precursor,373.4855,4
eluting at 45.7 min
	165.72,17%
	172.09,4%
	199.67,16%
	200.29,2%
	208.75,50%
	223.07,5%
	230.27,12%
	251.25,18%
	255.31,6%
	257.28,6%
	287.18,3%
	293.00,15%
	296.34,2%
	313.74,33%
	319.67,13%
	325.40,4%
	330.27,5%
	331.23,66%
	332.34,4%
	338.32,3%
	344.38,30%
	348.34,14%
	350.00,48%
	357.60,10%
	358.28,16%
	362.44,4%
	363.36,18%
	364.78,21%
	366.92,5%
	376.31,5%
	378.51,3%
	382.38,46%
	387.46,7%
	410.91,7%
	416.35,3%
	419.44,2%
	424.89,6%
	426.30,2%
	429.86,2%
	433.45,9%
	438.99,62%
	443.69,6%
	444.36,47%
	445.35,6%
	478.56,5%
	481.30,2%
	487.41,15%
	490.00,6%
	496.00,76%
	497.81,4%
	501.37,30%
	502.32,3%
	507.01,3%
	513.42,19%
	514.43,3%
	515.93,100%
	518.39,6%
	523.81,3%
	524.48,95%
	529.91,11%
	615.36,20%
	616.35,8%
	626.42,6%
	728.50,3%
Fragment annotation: y1 at 376.31, y2 at 513.42, y3 at 626.42, y3++ at 313.74, y4++ at 382.38, y5++ at 438.99, y5+++ at 293.00, y6++ at 496.00, y7++ at 524.48, y7+++ at 350.00, b1 at 331.23, b2 at 444.36, b3 at 501.37, b3++ at 251.25, b4 at 615.36, b5 at 728.50, b5++ at 364.78, b6++ at 433.45, b7++ at 490.00, y1-H2O at 358.28, b2-H2O at 426.30, a2 at 416.35, b2 13C at 445.35, b3 13C at 502.32, y2 13C at 514.43, b4 13C at 616.35
Candidate sequences:
1) (tmt)-TIGNLHLHK(tmt) (99%)
Molecular formula: C62[13C]8H117N17[15N]2O16
Calculated mass: 1489.9135 Da
Precursor error: -0.4 ppm
Intensity explained: 61%
Bond coverage: 8 of 8
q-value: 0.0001
Protein: Pantothenate kinase 3 (PANK3, Q9H999)
Precursor neutral mass: 1489.913 Da

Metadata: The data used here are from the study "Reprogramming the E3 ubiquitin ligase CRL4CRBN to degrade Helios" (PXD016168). Organism of origin: Homo sapiens. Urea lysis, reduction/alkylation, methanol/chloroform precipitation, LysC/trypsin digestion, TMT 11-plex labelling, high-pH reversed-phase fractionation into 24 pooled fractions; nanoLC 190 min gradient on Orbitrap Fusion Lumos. Proteins were subjected to digestion with trypsin. Data were collected with CID fragmentation on Orbitrap Fusion Lumos. MS2 resolution: low (0.5 m/z tolerance).